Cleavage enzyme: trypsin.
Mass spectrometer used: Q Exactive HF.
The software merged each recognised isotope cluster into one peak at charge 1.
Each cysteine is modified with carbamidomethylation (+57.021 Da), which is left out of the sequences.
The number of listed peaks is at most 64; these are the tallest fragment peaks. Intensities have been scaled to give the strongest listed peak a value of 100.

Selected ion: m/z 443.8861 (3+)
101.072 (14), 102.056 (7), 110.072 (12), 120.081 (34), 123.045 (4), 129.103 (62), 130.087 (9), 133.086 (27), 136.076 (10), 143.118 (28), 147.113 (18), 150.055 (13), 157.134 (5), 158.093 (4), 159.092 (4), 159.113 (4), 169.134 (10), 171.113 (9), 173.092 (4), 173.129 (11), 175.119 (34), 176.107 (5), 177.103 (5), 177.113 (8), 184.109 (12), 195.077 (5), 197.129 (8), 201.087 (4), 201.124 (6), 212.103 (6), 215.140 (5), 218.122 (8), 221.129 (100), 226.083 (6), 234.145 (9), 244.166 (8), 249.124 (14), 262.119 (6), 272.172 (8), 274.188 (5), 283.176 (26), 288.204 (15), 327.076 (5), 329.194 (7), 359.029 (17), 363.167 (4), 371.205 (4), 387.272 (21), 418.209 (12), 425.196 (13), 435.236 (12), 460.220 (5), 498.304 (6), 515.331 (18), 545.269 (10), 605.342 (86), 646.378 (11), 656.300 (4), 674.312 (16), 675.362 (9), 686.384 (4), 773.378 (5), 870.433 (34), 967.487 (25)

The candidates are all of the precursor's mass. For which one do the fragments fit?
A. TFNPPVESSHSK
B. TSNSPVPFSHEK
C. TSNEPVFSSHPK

TFNPPVESSHSK, option A. The b and y ion matches total 11 for A, 1 for B and 2 for C.

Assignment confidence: 99%
Assigned peaks:
102.06 → imm. E
110.07 → imm. H
120.08 → imm. F
129.10 → y1-H2O
130.09 → y1-NH3
147.11 → y1
177.10 → y3-H2O++
221.13 → a2
234.15 → y2
249.12 → b2
363.17 → b3
371.21 → y3
460.22 → b4
545.27 → y5
656.30 → y6-H2O
674.31 → y6
773.38 → y7
870.43 → y8
967.49 → y9